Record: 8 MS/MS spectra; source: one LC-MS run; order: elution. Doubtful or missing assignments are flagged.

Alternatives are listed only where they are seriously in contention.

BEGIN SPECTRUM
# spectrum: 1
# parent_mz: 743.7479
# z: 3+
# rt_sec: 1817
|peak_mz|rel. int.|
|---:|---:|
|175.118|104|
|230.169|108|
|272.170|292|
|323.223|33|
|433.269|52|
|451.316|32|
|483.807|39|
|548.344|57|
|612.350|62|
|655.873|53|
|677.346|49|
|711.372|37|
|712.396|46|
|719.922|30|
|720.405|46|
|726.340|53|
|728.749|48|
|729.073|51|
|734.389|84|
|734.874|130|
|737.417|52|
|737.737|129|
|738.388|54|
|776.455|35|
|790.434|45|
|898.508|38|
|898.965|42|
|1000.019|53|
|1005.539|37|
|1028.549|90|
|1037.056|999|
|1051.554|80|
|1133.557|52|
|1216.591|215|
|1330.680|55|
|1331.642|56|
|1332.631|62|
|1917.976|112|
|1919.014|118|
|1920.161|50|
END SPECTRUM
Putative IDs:
* [+304.2071]-QTK[+304.2071]EQSQLTATQTR at M+1 - 0.99
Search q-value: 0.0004
Peaks accounted for: {"y1": 175.118, "b1": 433.269, "b3++": 483.807, "b4++": 548.344, "b5++": 612.350, "b6++": 655.873, "y6": 677.346, "b7++": 719.922, "precursor-H2O+++": 737.417, "precursor-NH3+++": 737.737, "b8++": 776.455, "y7": 790.434, "y13++": 898.508, "y9": 1005.539}

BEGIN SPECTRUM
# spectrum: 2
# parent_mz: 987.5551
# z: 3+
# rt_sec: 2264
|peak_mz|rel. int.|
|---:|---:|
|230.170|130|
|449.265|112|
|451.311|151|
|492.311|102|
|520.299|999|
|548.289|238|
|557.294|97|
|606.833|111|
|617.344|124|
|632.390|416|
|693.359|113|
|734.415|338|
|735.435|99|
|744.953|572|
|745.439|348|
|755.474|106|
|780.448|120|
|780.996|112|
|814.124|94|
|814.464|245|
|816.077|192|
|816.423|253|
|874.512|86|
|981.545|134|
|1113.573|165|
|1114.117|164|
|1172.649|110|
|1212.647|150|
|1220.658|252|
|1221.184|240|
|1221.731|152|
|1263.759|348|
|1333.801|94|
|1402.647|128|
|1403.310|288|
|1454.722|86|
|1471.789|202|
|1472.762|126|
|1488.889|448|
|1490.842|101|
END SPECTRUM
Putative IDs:
* [+304.2071]-SGAPPPSGSAVSTAPQPK[+304.2071]PADK[+304.2071] at M+1 - 0.90
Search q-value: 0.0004
Peaks accounted for: {"b2": 449.265, "y1": 451.311, "a3": 492.311, "b3": 520.299, "b4": 617.344, "y6++": 632.390, "y8++": 744.953, "y19+++": 814.124, "y19+++ isotope": 814.464, "y11++": 874.512, "precursor-NH3+++": 981.545, "b10": 1113.573, "b11": 1212.647, "y19++": 1220.658, "y6": 1263.759, "b14": 1471.789, "y8": 1488.889}

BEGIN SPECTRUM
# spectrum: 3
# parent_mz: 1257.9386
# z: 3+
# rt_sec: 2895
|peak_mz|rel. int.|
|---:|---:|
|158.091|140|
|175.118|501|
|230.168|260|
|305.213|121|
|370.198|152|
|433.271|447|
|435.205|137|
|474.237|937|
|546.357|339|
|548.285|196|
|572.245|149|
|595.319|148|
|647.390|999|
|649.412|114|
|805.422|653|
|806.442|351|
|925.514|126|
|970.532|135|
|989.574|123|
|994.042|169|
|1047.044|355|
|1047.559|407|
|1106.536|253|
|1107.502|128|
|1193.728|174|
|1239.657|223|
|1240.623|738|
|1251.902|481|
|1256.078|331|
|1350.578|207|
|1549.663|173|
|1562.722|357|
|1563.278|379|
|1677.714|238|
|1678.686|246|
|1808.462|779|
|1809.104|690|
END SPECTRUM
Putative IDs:
* [+304.2071]-QLTPPEGSSK[+304.2071]SEQDQAENEGEDSAVLMER at M+2 - 0.80
* [+304.2071]-QLTPPEGSSK[+304.2071]SEQDQAEN[+0.9840]EGEDSAVLMER at M+1 - 0.05
Peaks accounted for for the leading candidate: {"y1-NH3": 158.091, "y1": 175.118, "cleaved tag": 305.213, "b1": 433.271, "y3": 435.205, "b2": 546.357, "y4": 548.285, "y7": 805.422, "b12++": 925.514, "b14++": 1047.044, "y10": 1106.536, "y14": 1549.663, "y15": 1677.714}

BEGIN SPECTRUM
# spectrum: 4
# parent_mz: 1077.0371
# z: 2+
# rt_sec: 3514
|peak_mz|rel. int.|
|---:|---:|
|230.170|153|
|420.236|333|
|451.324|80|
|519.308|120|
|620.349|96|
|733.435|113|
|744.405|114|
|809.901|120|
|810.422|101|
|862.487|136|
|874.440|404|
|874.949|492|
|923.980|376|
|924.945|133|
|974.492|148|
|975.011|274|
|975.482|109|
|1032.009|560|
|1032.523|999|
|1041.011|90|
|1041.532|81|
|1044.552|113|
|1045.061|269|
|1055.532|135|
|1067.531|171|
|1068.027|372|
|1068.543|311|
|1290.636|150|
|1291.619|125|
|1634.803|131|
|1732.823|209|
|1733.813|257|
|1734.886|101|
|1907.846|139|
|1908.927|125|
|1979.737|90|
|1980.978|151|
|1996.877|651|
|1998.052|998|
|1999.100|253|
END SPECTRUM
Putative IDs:
* [+304.2071]-DVTLENRLQNMEVTDA at M+1 - 0.99
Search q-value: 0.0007
Taxon: Homo sapiens
Peaks accounted for: {"b1": 420.236, "b2": 519.308, "b3": 620.349, "b4": 733.435, "b10++": 744.405, "b5": 862.487, "b12++": 874.440, "b12++ isotope": 874.949, "b13++": 923.980, "b14++": 974.492, "b15++": 1032.009, "precursor-H2O++": 1067.531, "precursor-NH3++": 1068.027, "y15": 1732.823, "y15 isotope": 1733.813}

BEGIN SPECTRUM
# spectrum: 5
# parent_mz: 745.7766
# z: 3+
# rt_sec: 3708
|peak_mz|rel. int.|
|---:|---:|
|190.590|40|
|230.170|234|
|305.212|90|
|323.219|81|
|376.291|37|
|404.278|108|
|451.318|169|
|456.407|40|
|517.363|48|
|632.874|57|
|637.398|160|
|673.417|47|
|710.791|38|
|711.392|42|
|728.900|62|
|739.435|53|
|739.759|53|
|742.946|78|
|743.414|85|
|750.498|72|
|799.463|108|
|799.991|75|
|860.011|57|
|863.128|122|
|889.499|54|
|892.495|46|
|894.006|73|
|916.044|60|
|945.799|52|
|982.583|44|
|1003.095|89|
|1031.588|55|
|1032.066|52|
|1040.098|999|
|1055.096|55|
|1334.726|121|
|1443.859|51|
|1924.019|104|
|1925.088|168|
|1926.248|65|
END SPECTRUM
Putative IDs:
* [+304.2071]-VINEEYK[+304.2071]IWK[+304.2071] at M+1 - 0.99
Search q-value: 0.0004
Peaks accounted for: {"cleaved tag": 305.212, "a1": 376.291, "b1": 404.278, "y1": 451.318, "b2": 517.363, "y2": 637.398, "y5++": 673.417, "precursor-H2O+++": 739.435, "b7++": 742.946, "b4-NH3": 743.414, "b8++": 799.463, "b5": 889.499, "y9++": 916.044}

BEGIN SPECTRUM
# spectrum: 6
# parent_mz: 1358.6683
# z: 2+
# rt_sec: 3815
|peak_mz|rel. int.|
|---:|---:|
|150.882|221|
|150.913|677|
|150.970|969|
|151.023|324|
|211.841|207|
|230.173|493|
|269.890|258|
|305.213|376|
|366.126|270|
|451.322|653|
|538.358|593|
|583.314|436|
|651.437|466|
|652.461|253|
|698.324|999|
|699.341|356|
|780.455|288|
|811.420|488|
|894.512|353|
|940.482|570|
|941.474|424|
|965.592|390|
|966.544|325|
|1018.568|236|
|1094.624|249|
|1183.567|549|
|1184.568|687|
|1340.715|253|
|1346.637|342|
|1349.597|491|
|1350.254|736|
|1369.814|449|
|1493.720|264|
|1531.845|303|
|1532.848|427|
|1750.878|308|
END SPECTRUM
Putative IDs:
* [+304.2071]-YDDIEGAN[+0.9840]YFQQANELSK[+304.2071] at M+2 - 0.75
* [+304.2071]-YDDIEGANYFQQAN[+0.9840]ELSK[+304.2071] at M+2 - 0.10
Taxon: Homo sapiens
Peaks accounted for for the leading candidate: {"cleaved tag": 305.213, "y1": 451.322, "y2": 538.358, "b2": 583.314, "y3": 651.437, "b3": 698.324, "b4": 811.420, "y5": 894.512, "b5": 940.482, "b8": 1183.567, "b8 isotope": 1184.568, "b9": 1346.637, "y10": 1531.845, "y10 isotope": 1532.848}

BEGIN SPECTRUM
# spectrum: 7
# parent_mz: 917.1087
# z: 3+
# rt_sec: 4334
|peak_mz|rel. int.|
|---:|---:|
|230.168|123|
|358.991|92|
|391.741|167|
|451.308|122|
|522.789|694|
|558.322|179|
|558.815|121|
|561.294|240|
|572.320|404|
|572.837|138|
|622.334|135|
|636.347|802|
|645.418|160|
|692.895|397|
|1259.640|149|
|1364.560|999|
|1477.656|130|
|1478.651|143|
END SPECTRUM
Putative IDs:
* [+304.2071]-ILNHFDVQLPESMEDDGLSER at M+1 - 0.90
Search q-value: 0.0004
Taxon: Homo sapiens
Peaks accounted for: {"b4++": 391.741, "b6++": 522.789, "y5": 561.294, "b7++": 572.320, "b8++": 636.347, "b3": 645.418, "b9++": 692.895, "y12": 1364.560, "y13": 1477.656, "y13 isotope": 1478.651}

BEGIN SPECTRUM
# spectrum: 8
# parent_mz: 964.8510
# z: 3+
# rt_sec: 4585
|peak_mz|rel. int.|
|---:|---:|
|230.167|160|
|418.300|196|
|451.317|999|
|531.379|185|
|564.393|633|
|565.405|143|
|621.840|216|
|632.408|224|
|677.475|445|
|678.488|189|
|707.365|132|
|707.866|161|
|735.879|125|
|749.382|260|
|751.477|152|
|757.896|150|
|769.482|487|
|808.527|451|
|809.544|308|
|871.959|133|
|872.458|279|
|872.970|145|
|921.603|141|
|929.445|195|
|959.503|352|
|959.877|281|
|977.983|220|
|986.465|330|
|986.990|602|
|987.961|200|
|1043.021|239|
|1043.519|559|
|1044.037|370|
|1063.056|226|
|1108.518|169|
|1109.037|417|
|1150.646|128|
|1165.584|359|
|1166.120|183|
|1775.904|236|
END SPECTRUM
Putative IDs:
* [+304.2071]-IITHPNFN[+0.9840]GNTLDNDIMLIK[+304.2071] - 0.90
* [+304.2071]-IITHPN[+0.9840]FNGNTLDNDIMLIK[+304.2071] - 0.10
Mass error: -13.8 ppm
Taxon: Sus scrofa
Peaks accounted for for the leading candidate: {"b1": 418.300, "y1": 451.317, "b2": 531.379, "y2": 564.393, "b8++": 621.840, "y3": 677.475, "b10++": 707.365, "b10++ isotope": 707.866, "b11-NH3++": 749.382, "b4-H2O": 751.477, "b11++": 757.896, "b4": 769.482, "y4": 808.527, "b13++": 871.959, "y5": 921.603, "b15-NH3++": 977.983, "b15++": 986.465, "b16++": 1043.021, "b16++ isotope": 1043.519}

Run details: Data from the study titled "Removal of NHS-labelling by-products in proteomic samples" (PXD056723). The study's record names Homo sapiens and Bos taurus. The sample: strain: Expi293; material: cell line tryptic peptides; treatment: Tris quench. The digesting enzyme was trypsin. The instrument was Orbitrap Ascend, and the fragmentation method was HCD.